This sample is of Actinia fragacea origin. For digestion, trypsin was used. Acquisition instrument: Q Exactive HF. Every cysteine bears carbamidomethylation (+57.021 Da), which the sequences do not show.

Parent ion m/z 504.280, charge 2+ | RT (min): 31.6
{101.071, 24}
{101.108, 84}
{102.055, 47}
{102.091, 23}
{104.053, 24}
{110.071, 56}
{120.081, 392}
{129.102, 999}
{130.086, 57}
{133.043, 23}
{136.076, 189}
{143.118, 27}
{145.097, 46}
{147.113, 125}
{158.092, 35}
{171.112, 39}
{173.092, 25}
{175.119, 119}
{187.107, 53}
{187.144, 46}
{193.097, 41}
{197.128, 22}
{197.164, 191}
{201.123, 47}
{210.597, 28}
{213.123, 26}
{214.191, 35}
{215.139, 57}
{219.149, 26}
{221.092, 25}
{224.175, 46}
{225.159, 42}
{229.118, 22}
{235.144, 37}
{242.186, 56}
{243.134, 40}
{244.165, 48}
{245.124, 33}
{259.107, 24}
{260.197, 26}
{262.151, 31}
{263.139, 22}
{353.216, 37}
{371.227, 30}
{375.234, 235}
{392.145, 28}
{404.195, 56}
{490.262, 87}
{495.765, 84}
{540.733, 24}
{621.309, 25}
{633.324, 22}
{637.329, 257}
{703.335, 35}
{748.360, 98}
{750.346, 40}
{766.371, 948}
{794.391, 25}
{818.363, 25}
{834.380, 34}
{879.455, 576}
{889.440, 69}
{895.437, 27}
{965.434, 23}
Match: KIEFDLSR
Reliability: very strong, 99%
PTMs: none; Calculated monoisotopic mass: 1006.5447 Da; Share of listed intensity explained: 57%; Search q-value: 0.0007; Protein: Tropomyosin-2-like (LOC116287308, A0A6P8H2K8); Location: 134-141; Neutral mass: 1006.545 Da; Peptide ends: one end was not made by the enzyme; Residues the ladder does not order: none
Fragment annotation:
  101.108 a1
  102.055 imm(E)
  120.081 imm(F)
  158.092 y1-NH3
  175.119 y1
  201.123 internal LS
  214.191 a2
  215.139 internal IE-CO
  224.175 b2-H2O
  225.159 b2-NH3
  229.118 internal DL
  242.186 b2
  243.134 internal IE
  245.124 y2-NH3
  262.151 y2
  353.216 b3-H2O
  371.227 b3
  375.234 y3
  392.145 internal EFD
  490.262 y4
  495.765 p-NH3 2+
  633.324 b5
  637.329 y5
  748.360 y6-H2O
  766.371 y6
  879.455 y7